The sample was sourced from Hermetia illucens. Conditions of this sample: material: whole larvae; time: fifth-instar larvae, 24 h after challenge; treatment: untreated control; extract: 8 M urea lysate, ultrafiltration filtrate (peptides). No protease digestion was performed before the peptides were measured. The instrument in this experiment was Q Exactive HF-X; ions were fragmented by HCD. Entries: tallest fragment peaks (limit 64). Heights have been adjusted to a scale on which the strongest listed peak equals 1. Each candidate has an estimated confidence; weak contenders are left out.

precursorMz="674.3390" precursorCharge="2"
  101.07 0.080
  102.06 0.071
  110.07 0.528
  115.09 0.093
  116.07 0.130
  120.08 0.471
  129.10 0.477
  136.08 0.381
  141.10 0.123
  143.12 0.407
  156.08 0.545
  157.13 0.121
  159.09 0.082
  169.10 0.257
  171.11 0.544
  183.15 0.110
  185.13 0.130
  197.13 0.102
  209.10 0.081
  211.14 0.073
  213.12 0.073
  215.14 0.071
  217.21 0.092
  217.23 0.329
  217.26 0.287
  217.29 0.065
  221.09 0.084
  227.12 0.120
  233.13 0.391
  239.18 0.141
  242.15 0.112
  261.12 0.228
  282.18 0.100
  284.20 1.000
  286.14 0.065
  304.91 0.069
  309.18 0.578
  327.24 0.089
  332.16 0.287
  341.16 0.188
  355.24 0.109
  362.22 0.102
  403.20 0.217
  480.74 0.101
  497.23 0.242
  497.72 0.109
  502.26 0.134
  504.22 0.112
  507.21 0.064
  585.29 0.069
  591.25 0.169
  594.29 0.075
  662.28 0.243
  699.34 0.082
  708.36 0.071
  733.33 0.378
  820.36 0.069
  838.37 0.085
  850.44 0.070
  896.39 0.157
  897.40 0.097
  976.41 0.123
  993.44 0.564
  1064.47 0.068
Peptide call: GIIAPYAASYNAH (confidence 0.99)
Precursor error: +1.1 ppm
Share of listed intensity explained: 62%
Bond coverage: 11 of 12
Source protein: Uncharacterized protein (HERILL_LOCUS5717, A0A7R8YRC1)
Species: Hermetia illucens
Precursor neutral mass: 1346.663 Da
Order not fixed by the main ion series: G1-I2
Assignments: y1 156.08, y2 227.12, y3 341.16, y4 504.22, y5 591.25, y6 662.28, y7 733.33, y8 896.39, y9 993.44, y9^2 497.23, y10 1064.47, b2 171.11, b3 284.20, b4 355.24, y2-H2O 209.10, y9-NH3 976.41, a2 143.12, a4 327.24, int(AP-CO) 141.10, int(IA-CO) 157.13, int(AP) 169.10, int(IA) 185.13, int(PY-CO) 233.13, int(PY) 261.12, int(IAP) 282.18, int(APY) 332.16, int(APYA) 403.20, immonium H 110.07, immonium Y 136.08